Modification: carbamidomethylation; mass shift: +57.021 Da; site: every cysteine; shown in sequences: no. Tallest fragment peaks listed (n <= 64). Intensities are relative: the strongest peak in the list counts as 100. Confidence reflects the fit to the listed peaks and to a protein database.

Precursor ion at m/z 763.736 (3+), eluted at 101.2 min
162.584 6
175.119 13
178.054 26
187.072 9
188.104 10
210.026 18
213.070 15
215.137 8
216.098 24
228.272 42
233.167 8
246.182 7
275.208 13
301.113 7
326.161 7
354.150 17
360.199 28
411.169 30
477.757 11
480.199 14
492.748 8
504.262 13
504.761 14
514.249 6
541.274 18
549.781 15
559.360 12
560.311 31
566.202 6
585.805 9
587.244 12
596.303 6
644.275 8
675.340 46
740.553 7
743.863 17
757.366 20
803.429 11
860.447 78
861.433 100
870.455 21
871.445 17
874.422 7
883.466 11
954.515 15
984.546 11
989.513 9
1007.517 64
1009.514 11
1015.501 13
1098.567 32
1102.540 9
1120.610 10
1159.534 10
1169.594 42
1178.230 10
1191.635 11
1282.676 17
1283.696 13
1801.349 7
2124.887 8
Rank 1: NTSFHGILLDALFGEDNAVKK (confidence 99%)
PTMs: none | Calculated monoisotopic mass: 2288.1801 Da | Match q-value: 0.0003 | Order taken from the database: N1-T2, S3-G6, L9-D10, E15-D16, N17-V19
Ion assignments:
860.45 → y8
1007.52 → y9
1169.59 → b11
1098.57 → b10
216.10 → b2
870.46 → b8
757.37 → b7
541.27 → b10-NH3 2+
1282.68 → b12
549.78 → b10 2+
504.76 → y9 2+ M+1
504.26 → y9 2+
275.21 → y2
559.36 → y5
803.43 → y7
1191.64 → y11
1120.61 → y10
188.10 → a2
989.51 → y9-H2O
644.28 → b6
301.11 → int DNA

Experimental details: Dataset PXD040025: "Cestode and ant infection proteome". Source organism: Temnothorax nylanderi. The peptides come from proteins digested with trypsin. Mass spectrometer Q Exactive HF, fragmentation HCD.